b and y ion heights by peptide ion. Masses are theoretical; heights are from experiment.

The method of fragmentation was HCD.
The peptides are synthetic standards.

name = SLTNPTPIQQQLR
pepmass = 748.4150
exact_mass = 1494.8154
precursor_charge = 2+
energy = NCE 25
#Ion m/z	I(rel) %	Annotation
175.119	7	y1
201.123	34	b2
288.203	5	y2
302.171	15	b3
416.214	19	b4
416.262	6	y3
441.761	22	y7^2+
492.285	4	y8^2+
513.267	3	b5
540.812	80	y9^2+
544.320	11	y4
597.833	32	y10^2+
614.314	12	b6
648.357	14	y11^2+
672.379	16	y5
785.463	3	y6
824.451	2	b8
882.516	91	y7
983.563	13	y8
1080.616	100	y9
1194.659	10	y10
1295.707	4	y11

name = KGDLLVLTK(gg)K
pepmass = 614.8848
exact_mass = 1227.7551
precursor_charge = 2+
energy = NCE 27
#Ion m/z	I(rel) %	Annotation
147.113	34	y1
186.124	8	b2
301.151	27	b3
389.251	38	y2
414.235	22	b4
490.298	44	y3
527.319	49	b5
603.382	84	y4
626.387	60	b6
702.451	85	y5
739.471	32	b7
815.535	53	y6
840.519	20	b8
928.619	32	y7
1043.646	23	y8
1082.657	39	b9
1100.667	100	y9

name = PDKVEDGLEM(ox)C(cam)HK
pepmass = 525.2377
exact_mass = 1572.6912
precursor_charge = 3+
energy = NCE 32
#Ion m/z	I(rel) %	Annotation
147.113	79	y1
213.087	51	b2
222.605	5	y3^2+
284.172	28	y2
296.123	11	y4^2+
341.182	23	b3
342.664	24	b6^2+
360.644	22	y5^2+
371.174	15	b7^2+
417.186	16	y6^2+
427.716	10	b8^2+
440.250	30	b4
444.202	31	y3
445.697	44	y7^2+
492.238	32	b9^2+
567.731	24	y9^2+
569.293	39	b5
591.238	62	y4
617.266	44	y10^2+
681.313	77	y11^2+
684.320	24	b6
720.280	100	y5
738.827	74	y12^2+
741.341	56	b7
833.364	9	y6
854.425	23	b8
890.386	24	y7
983.468	11	b9
1005.413	17	y8
1134.455	17	y9
1233.524	11	y10

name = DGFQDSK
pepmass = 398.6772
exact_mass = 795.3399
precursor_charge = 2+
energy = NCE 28
#Ion m/z	I(rel) %	Annotation
147.113	24	y1
173.056	28	b2
234.145	98	y2
239.119	2	y4^2+
312.653	27	y5^2+
320.124	7	b3
341.164	3	y6^2+
349.172	57	y3
448.183	2	b4
477.230	100	y4
563.210	2	b5
624.299	65	y5
681.320	26	y6